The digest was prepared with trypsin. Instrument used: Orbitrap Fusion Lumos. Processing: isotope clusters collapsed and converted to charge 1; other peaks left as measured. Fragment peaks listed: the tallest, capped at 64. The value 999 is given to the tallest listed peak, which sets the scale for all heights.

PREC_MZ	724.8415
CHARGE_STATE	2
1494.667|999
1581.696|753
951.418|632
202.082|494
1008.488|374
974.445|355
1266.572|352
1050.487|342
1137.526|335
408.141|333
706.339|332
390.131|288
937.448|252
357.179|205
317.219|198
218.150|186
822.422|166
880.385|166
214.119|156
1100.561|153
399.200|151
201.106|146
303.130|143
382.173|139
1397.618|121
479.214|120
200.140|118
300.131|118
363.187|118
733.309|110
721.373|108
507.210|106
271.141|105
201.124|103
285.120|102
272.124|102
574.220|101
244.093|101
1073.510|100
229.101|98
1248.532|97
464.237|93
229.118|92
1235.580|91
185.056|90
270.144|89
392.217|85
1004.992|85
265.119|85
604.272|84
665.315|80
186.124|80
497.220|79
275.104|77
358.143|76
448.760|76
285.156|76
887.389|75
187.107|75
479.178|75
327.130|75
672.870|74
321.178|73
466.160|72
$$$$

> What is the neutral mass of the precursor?
1447.668 Da = 2 × (m/z − 1.00728).

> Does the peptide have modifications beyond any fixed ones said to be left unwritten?
No, nothing to report.

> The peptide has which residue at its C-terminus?
Lysine, K.

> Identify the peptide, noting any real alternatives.
1. VNGQVAFENDNNK (confidence 99%)

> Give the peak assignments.
a2 186.12
b2 214.12
b3 271.14
b4-NH3 382.17
b4 399.20
y5 604.27
y6 733.31
y7 880.39
y8 951.42
y9 1050.49

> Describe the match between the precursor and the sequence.
The calculated m/z equals 724.8419; accordingly, the error equals -0.5 ppm.

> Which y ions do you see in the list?
y5, y6, y7, y8 and y9.

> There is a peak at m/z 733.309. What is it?
Peak at m/z 733.309, assigned y6: the last 6 residues (ENDNNK), charge 1+.

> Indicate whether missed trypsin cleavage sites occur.
Zero missed sites.